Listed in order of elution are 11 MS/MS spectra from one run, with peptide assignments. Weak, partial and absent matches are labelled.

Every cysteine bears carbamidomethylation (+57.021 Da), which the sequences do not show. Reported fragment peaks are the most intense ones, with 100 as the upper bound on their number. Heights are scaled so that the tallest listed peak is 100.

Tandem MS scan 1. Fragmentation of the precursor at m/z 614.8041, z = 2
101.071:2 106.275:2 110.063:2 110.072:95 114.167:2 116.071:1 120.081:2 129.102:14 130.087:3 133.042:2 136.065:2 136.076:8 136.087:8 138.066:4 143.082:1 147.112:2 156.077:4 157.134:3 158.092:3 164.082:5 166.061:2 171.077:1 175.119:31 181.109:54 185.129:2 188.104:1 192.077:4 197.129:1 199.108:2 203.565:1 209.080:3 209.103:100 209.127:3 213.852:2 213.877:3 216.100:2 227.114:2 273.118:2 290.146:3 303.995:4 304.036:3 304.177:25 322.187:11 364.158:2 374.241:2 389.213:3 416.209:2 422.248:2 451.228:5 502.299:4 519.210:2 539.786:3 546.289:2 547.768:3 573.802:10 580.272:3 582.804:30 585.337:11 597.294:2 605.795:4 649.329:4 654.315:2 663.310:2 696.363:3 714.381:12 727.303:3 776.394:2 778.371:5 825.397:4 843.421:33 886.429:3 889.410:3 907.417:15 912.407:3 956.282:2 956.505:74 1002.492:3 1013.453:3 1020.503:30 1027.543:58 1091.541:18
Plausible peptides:
#1 HAIEEM[Oxidation]LVDR (prob. 99%)
Monoisotopic mass: 1227.5918 Da
Error: +1.5 ppm
Cleavages seen: 9 of 9
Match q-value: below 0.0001
Measured neutral mass: 1227.594 Da
Fragment matches: {"Imm-H": 110.072, "int AI-CO": 157.134, "y1-NH3": 158.092, "y1": 175.119, "a2": 181.109, "int AI": 185.129, "b2": 209.103, "y2-NH3": 273.118, "y2": 290.146, "b3-H2O": 304.177, "b3": 322.187, "b6++": 364.158, "y3": 389.213, "b4": 451.228, "y4": 502.299, "int IEEM[Oxidation]": 519.210, "b5": 580.272, "p-CH4SO++": 582.804, "y5-CH4SO": 585.337, "p-H2O++": 605.795, "y5": 649.329, "b6-CH4SO": 663.310, "y6-CH4SO": 714.381, "b6": 727.303, "b7-CH4SO": 776.394, "y6": 778.371, "y7-CH4SO": 843.421, "y7-H2O": 889.410, "y7": 907.417, "y8-CH4SO": 956.505, "y8-H2O": 1002.492, "y8": 1020.503, "y9-CH4SO": 1027.543, "y9": 1091.541}

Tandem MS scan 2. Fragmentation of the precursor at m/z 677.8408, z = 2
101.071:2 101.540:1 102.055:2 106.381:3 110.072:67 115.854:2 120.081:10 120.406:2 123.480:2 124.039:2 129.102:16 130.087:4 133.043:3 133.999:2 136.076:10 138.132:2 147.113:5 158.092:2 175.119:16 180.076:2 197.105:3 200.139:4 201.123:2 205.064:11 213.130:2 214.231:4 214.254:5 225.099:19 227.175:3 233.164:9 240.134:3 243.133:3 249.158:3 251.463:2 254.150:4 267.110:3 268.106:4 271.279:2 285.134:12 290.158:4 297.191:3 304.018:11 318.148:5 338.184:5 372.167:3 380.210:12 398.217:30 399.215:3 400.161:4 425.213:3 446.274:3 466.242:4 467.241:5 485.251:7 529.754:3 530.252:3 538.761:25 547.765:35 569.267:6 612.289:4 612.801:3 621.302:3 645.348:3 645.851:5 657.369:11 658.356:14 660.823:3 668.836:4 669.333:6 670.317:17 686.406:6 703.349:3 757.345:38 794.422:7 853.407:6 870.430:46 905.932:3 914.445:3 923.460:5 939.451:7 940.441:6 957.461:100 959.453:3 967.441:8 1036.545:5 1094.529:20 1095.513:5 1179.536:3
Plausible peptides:
#1 LFHSLSTGSSYR (prob. 99%)
Monoisotopic mass: 1353.6677 Da
Error: -0.5 ppm
Cleavages seen: 10 of 11
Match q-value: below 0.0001
Measured neutral mass: 1353.667 Da
Fragment matches: {"Imm-H": 110.072, "Imm-F": 120.081, "Imm-Y": 136.076, "y1-NH3": 158.092, "y1": 175.119, "int HS-CO": 197.105, "int SL": 201.123, "int HS": 225.099, "a2": 233.164, "int FH": 285.134, "y2": 338.184, "int FHS": 372.167, "b3-H2O": 380.210, "b3": 398.217, "y3": 425.213, "b4-H2O": 467.241, "b4": 485.251, "y10-H2O++": 538.761, "y10++": 547.765, "y5": 569.267, "y11-H2O++": 612.289, "y11++": 621.302, "p-H2O++": 668.836, "p-NH3++": 669.333, "y6": 670.317, "y7": 757.345, "y8-NH3": 853.407, "y8": 870.430, "y9-H2O": 939.451, "y9-NH3": 940.441, "y9": 957.461, "y10": 1094.529}

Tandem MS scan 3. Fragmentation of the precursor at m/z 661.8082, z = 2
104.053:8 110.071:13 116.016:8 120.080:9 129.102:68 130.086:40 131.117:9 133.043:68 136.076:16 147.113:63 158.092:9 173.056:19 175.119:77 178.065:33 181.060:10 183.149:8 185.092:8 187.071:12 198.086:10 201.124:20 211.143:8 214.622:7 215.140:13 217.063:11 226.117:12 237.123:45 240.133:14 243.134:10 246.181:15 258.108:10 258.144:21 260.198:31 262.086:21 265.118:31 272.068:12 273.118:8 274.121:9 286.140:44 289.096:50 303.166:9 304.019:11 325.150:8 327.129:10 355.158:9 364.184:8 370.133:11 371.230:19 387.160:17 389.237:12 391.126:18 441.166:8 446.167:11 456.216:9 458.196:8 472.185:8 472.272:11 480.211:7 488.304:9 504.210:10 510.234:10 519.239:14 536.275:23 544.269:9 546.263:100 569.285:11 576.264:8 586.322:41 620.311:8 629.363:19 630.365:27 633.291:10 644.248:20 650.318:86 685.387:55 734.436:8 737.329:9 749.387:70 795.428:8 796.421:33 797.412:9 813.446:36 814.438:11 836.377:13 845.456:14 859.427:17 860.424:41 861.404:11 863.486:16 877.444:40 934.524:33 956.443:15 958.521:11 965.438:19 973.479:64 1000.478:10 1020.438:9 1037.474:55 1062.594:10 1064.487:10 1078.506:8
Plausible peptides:
#1 DGLCQVNM[Oxidation]ELK (prob. 99%)
Monoisotopic mass: 1321.6006 Da
Error: +0.9 ppm
Cleavages seen: 9 of 10
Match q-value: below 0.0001
Measured neutral mass: 1321.602 Da
Fragment matches: {"Imm-M": 104.053, "y1-H2O": 129.102, "y1-NH3": 130.086, "Imm-C(cam)": 133.043, "y1": 147.113, "b2": 173.056, "a3": 258.144, "y2": 260.198, "b3": 286.140, "y3-H2O": 371.230, "y3": 389.237, "int NM[Oxidation]E": 391.126, "b4": 446.167, "int NM[Oxidation]EL": 504.210, "y8-H2O++": 510.234, "y8++": 519.239, "y4": 536.275, "y5-CH4SO": 586.322, "y5-NH3": 633.291, "y5": 650.318, "y6-CH4SO": 685.387, "y6": 749.387, "y7-CH4SO": 813.446, "y7-H2O": 859.427, "y7-NH3": 860.424, "y7": 877.444, "y8-CH4SO": 973.479, "y8": 1037.474}

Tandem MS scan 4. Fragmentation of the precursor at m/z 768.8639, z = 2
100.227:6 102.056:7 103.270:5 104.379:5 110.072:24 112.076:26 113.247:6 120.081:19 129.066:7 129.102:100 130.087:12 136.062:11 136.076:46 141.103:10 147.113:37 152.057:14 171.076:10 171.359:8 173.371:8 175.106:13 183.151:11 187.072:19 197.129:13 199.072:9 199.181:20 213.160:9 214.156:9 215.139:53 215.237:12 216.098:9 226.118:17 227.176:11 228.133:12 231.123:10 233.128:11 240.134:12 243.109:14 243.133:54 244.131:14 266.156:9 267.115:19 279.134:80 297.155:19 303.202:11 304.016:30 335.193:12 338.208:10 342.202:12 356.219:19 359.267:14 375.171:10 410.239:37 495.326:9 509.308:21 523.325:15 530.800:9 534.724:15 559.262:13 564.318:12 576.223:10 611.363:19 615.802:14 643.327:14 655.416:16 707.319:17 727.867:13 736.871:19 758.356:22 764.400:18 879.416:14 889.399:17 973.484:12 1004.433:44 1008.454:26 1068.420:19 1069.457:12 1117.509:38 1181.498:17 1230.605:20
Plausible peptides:
#1 EIIIDMDKCPM[Oxidation]R (prob. 65%)
#2 EIIIDM[Oxidation]DKCPMR (prob. 20%)
Measured neutral mass: 1535.713 Da
Fragment matches under the best match: {"a1": 102.056, "a2": 215.139, "b2": 243.133, "b3-H2O": 338.208, "b3": 356.219, "y8++": 534.724, "y5": 707.319, "y6-CH4SO": 758.356, "y7-CH4SO": 889.399, "y8": 1068.420, "y9-CH4SO": 1117.509, "y9": 1181.498}

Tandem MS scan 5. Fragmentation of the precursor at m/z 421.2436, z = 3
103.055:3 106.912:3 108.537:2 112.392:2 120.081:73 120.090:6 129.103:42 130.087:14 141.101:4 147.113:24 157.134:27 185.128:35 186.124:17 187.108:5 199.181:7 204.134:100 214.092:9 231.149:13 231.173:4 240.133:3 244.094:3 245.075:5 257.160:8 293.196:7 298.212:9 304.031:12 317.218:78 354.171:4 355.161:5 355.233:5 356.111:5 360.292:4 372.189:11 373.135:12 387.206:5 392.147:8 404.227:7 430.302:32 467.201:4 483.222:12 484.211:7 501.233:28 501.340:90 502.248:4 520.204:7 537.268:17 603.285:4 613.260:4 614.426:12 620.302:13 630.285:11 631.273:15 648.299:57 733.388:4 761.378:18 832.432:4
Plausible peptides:
#1 KQDEFIALLGK (prob. 99%)
Monoisotopic mass: 1260.7078 Da
Error: +0.9 ppm
Cleavages seen: 9 of 10
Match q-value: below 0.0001
Measured neutral mass: 1260.709 Da
Fragment matches: {"b2-H2O++": 120.081, "y1-H2O": 129.103, "y1-NH3": 130.087, "y1": 147.113, "int IA-CO": 157.134, "int IA": 185.128, "y2-H2O": 186.124, "y2-NH3": 187.108, "y2": 204.134, "b2-NH3": 240.133, "int QD": 244.094, "int DE": 245.075, "b2": 257.160, "int IAL": 298.212, "y3": 317.218, "b3-NH3": 355.161, "int ALLG": 355.233, "b3": 372.189, "int QDE": 373.135, "int DEF": 392.147, "y4": 430.302, "b4-H2O": 483.222, "b4": 501.233, "y5": 501.340, "int QDEF": 520.204, "y6": 614.426, "a5": 620.302, "b5-H2O": 630.285, "b5-NH3": 631.273, "b5": 648.299, "a6": 733.388, "b6": 761.378}

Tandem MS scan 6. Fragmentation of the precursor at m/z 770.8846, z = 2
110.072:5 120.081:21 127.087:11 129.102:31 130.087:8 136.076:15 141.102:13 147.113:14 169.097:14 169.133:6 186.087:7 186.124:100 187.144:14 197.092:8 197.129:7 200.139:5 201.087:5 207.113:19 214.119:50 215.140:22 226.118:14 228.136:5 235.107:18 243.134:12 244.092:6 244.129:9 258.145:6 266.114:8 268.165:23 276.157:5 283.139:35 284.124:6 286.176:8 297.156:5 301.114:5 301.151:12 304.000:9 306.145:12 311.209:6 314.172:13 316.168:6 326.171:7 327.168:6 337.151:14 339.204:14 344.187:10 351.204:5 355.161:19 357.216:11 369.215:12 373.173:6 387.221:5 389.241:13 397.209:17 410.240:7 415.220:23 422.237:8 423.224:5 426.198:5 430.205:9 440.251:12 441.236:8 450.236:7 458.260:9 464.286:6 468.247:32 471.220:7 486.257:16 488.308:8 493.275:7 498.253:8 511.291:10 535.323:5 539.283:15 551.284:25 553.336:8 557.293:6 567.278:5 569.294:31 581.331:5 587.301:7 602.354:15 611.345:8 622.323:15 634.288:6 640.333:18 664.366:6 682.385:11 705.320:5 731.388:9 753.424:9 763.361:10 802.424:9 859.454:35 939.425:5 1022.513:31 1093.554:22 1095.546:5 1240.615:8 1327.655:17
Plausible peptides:
#1 NVSFAYGAENVLEK (prob. 99%)
Monoisotopic mass: 1539.7569 Da
Error: -1.5 ppm
Cleavages seen: 12 of 13
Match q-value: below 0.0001
Measured neutral mass: 1539.755 Da
Fragment matches: {"Imm-F": 120.081, "y1-H2O": 129.102, "y1-NH3": 130.087, "Imm-Y": 136.076, "y1": 147.113, "a2": 186.124, "b2-NH3": 197.092, "b2": 214.119, "y2-H2O": 258.145, "y2": 276.157, "b3-H2O": 283.139, "b3-NH3": 284.124, "b3": 301.151, "int SFA": 306.145, "y3": 389.241, "b4-H2O": 430.205, "y4": 488.308, "y5": 602.354, "y6": 731.388, "y7": 802.424, "y8": 859.454, "b9": 939.425, "y9": 1022.513, "y10": 1093.554, "y11": 1240.615, "y12": 1327.655}

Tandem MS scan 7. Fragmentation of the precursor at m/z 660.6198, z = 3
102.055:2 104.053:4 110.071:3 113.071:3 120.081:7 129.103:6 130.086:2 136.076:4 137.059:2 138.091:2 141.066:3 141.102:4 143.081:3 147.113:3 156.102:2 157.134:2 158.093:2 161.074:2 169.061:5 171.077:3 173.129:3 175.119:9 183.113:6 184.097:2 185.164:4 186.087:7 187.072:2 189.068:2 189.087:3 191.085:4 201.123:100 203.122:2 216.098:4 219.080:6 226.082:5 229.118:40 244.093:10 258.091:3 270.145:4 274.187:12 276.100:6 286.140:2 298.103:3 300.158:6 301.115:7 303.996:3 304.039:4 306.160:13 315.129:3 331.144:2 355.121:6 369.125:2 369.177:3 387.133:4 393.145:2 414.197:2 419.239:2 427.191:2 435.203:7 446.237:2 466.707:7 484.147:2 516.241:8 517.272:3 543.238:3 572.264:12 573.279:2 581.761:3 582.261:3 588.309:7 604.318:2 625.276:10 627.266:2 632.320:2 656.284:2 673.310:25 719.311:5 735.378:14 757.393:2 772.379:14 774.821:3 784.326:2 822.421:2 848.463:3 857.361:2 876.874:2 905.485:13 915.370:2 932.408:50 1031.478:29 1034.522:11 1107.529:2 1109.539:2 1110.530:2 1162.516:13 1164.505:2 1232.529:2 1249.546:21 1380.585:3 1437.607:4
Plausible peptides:
#1 DLANEGMSMVCVTHEMR (prob. 99%)
Monoisotopic mass: 1978.8369 Da
Error: +0.3 ppm
Cleavages seen: 15 of 16
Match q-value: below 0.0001
Measured neutral mass: 1978.838 Da
Fragment matches: {"Imm-E": 102.055, "Imm-M": 104.053, "Imm-H": 110.071, "y1-NH3": 158.093, "int GM-CO": 161.074, "int EG-H2O": 169.061, "y1": 175.119, "int AN": 186.087, "int EG": 187.072, "int GM": 189.068, "int MS-CO": 191.085, "a2": 201.123, "int NE-CO": 216.098, "int MS": 219.080, "int NE-H2O": 226.082, "b2": 229.118, "int NE": 244.093, "int GMS-H2O": 258.091, "int GMS": 276.100, "b3": 300.158, "int NEG": 301.115, "y2": 306.160, "int ANE": 315.129, "b4": 414.197, "y3": 435.203, "y7++": 466.707, "y8++": 516.241, "b5": 543.238, "y4": 572.264, "y9++": 581.761, "y9++ isotope": 582.261, "y10++": 625.276, "y5-NH3": 656.284, "y5": 673.310, "y12++": 719.311, "y6": 772.379, "y13-H2O++": 774.821, "y7-NH3": 915.370, "y7": 932.408, "y8": 1031.478, "y9": 1162.516, "y10-NH3": 1232.529, "y10": 1249.546, "y11": 1380.585, "y12": 1437.607}

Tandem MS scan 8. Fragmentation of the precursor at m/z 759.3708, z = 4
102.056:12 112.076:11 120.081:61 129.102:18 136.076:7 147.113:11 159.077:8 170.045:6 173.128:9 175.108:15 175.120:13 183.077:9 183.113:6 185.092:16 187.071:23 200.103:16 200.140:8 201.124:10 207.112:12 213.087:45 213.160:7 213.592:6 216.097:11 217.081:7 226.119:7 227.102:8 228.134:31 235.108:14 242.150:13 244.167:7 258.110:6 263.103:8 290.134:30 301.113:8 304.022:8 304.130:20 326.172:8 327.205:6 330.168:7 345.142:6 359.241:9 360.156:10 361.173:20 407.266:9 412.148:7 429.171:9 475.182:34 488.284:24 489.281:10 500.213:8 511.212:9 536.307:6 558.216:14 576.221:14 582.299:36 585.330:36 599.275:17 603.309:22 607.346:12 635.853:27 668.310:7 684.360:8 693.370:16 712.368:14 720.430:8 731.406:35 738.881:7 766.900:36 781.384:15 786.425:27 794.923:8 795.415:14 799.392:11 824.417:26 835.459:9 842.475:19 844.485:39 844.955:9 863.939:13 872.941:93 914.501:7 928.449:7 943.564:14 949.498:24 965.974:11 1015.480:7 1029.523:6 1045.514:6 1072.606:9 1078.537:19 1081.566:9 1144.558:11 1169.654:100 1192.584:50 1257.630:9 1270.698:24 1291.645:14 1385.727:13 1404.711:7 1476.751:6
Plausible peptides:
#1 AQGQDVLSFSAGEPDFDTPEVIKDEAIR (prob. 99%)
Monoisotopic mass: 3033.4567 Da
Error: -0.9 ppm
Cleavages seen: 20 of 27
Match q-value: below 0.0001
Measured neutral mass: 3033.454 Da
Fragment matches: {"Imm-E": 102.056, "Imm-F": 120.081, "int SA": 159.077, "int LS-CO": 173.128, "y1": 175.120, "b2-NH3": 183.077, "int LS-H2O": 183.113, "int PD-CO": 185.092, "int GE": 187.071, "b2": 200.103, "int LS": 201.124, "int SF-CO": 207.112, "int PD": 213.087, "int VL": 213.160, "int SAG": 216.097, "int DT": 217.081, "int EP": 227.102, "int SF": 235.108, "int AGE": 258.110, "int DF": 263.103, "int GQD": 301.113, "int PEV": 326.172, "int SAGE": 345.142, "y3": 359.241, "int PDF": 360.156, "int QGQD": 429.171, "int PDFD": 475.182, "y4": 488.284, "b5": 500.213, "y15+++": 582.299, "y10++": 585.330, "b6": 599.275, "y5": 603.309, "y11++": 635.853, "y12-H2O++": 684.360, "y12++": 693.370, "b7": 712.368, "y6": 731.406, "y13++": 766.900, "b8-H2O": 781.384, "b8": 799.392, "y14++": 824.417, "y7": 844.485, "y15-H2O++": 863.939, "y15++": 872.941, "b9-H2O": 928.449, "y8": 943.564, "y17++": 965.974, "b10-H2O": 1015.480, "y9": 1072.606, "y10": 1169.654, "y11": 1270.698, "y12": 1385.727}
Probably mixed in: GGIVNENDIAEFLK/2 at m/z 759.89, with y1 147.113, b3 228.134, b4 327.205, y3 407.266, y4 536.307, y5 607.346, y6 720.430, y7 835.459, y8 949.498, y9 1078.537, y10 1192.584

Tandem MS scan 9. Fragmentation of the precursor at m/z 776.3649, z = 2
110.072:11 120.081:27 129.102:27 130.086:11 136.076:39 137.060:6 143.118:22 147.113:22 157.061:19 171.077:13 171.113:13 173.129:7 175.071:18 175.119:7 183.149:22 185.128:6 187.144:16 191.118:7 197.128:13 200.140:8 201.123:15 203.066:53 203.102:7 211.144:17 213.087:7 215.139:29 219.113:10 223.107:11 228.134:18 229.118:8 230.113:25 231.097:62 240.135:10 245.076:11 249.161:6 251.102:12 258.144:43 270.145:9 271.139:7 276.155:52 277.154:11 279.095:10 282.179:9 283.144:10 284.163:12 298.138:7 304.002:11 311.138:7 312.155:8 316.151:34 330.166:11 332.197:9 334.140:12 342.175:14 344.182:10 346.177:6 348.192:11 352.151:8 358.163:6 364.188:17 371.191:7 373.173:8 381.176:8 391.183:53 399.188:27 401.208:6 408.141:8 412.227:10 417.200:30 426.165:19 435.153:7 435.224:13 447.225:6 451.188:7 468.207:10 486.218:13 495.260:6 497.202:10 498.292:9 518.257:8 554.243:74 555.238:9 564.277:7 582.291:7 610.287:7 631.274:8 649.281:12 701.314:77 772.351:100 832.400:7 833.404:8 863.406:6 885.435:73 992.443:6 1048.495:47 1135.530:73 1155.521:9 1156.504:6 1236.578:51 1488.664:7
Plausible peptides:
#1 SDLTSYLAFYDEK (prob. 99%)
Monoisotopic mass: 1550.7141 Da
Error: +0.8 ppm
Cleavages seen: 11 of 12
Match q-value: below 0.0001
Measured neutral mass: 1550.715 Da
Fragment matches: {"Imm-F": 120.081, "y1-H2O": 129.102, "y1-NH3": 130.086, "Imm-Y": 136.076, "y1": 147.113, "a2": 175.071, "int LA": 185.128, "int LT-CO": 187.144, "int AF-CO": 191.118, "int LT-H2O": 197.128, "int DL-CO": 201.123, "b2": 203.066, "int LT": 215.139, "int AF": 219.113, "int SY-CO": 223.107, "int DL": 229.118, "int DE": 245.076, "int YL-CO": 249.161, "int SY": 251.102, "y2-H2O": 258.144, "y2": 276.155, "int YL": 277.154, "int YD": 279.095, "int FY-CO": 283.144, "b3-H2O": 298.138, "int FY": 311.138, "int DLT-H2O": 312.155, "b3": 316.151, "int DLT": 330.166, "int LAF": 332.197, "int TSY-H2O": 334.140, "int SYL-H2O": 346.177, "int YLA": 348.192, "int TSY": 352.151, "int SYL": 364.188, "y3-H2O": 373.173, "y3": 391.183, "b4-H2O": 399.188, "int YDE": 408.141, "b4": 417.200, "int FYD": 426.165, "int SYLA": 435.224, "b5-H2O": 486.218, "int YLAF": 495.260, "int AFYD": 497.202, "y4": 554.243, "b6-H2O": 649.281, "y5": 701.314, "y6": 772.351, "b8-H2O": 833.404, "y7": 885.435, "y8": 1048.495, "y9": 1135.530, "y10": 1236.578}

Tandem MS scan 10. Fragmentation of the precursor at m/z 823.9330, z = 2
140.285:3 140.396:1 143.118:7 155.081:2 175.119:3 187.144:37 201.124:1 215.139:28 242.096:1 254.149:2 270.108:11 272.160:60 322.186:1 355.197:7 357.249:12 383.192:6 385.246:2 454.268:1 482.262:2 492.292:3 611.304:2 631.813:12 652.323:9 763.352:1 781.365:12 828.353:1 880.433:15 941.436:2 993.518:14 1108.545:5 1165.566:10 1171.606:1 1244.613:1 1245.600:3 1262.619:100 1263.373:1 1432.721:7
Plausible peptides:
#1 TIGIPGDIVECGIFR (prob. 99%)
Monoisotopic mass: 1645.8498 Da
Error: +1.0 ppm
Cleavages seen: 12 of 14
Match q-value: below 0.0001
Measured neutral mass: 1645.851 Da
Fragment matches: {"int PG": 155.081, "y1": 175.119, "a2": 187.144, "b2": 215.139, "b3-H2O": 254.149, "int PGD": 270.108, "b3": 272.160, "y2": 322.186, "a4": 357.249, "int IPGD": 383.192, "b4": 385.246, "int PGDIV": 482.262, "y4": 492.292, "int PGDIVE": 611.304, "y11++": 631.813, "y5": 652.323, "y6-H2O": 763.352, "y6": 781.365, "y7": 880.433, "y8": 993.518, "y9": 1108.545, "y10": 1165.566, "y11-H2O": 1244.613, "y11-NH3": 1245.600, "y11": 1262.619, "y13": 1432.721}

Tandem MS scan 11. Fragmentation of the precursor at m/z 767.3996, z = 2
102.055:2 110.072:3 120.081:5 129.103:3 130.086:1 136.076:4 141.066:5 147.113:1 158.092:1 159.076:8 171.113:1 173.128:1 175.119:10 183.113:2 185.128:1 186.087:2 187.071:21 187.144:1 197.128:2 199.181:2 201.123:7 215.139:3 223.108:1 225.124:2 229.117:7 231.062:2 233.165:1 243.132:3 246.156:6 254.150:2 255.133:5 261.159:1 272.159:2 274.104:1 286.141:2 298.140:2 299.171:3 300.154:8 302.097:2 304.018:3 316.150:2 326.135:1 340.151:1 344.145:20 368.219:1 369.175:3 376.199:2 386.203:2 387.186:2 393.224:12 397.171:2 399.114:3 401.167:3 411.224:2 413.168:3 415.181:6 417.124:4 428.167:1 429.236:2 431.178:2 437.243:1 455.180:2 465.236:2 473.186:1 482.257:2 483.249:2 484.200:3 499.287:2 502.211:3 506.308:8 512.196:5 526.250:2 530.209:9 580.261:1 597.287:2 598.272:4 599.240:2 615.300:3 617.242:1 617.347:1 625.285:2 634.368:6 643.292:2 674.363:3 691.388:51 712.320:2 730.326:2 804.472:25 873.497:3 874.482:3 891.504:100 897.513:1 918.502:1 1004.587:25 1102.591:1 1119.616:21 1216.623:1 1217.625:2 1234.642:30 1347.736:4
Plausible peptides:
#1 GEIDDISLGQIFAR (prob. 99%)
Monoisotopic mass: 1532.7835 Da
Error: +0.8 ppm
Cleavages seen: 12 of 13
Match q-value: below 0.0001
Measured neutral mass: 1532.785 Da
Fragment matches: {"Imm-E": 102.055, "Imm-F": 120.081, "y1-NH3": 158.092, "a2": 159.076, "int LG": 171.113, "int IS-CO": 173.128, "y1": 175.119, "int IS-H2O": 183.113, "int GQ": 186.087, "b2": 187.071, "int IS": 201.123, "int EI-CO": 215.139, "int EI-H2O": 225.124, "int ID": 229.117, "int DD": 231.062, "int IF-CO": 233.165, "int EI": 243.132, "y2": 246.156, "int IF": 261.159, "a3": 272.159, "int DIS-H2O": 298.140, "int LGQ": 299.171, "b3": 300.154, "int DIS": 316.150, "int IDD": 344.145, "y3-NH3": 376.199, "int SLGQ": 386.203, "a4": 387.186, "y3": 393.224, "b4-H2O": 397.171, "b4": 415.181, "int DISL": 429.236, "int DDIS": 431.178, "int EIDD": 473.186, "a5": 502.211, "y4": 506.308, "b5-H2O": 512.196, "b5": 530.209, "a6": 615.300, "y5-NH3": 617.347, "b6-H2O": 625.285, "y5": 634.368, "b6": 643.292, "y12++": 674.363, "y6": 691.388, "b7-H2O": 712.320, "b7": 730.326, "y7": 804.472, "y8-H2O": 873.497, "y8-NH3": 874.482, "y8": 891.504, "y9": 1004.587, "y10-NH3": 1102.591, "y10": 1119.616, "y11-H2O": 1216.623, "y11-NH3": 1217.625, "y11": 1234.642, "y12": 1347.736}

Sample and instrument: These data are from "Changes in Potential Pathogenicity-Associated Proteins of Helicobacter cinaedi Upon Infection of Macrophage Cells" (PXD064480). The sample was obtained from Helicobacter cinaedi CCUG 18818 = ATCC BAA-847. Proteome of Helicobacter cinaedi strain BAA-847 was profiled under standard culture conditions and after 24 h infection of M1-type macrophages derived from donor blood, to find proteins linked to pathogenicity and foam cell formation. Digestion: trypsin. Mass spectrometer: Q Exactive HF.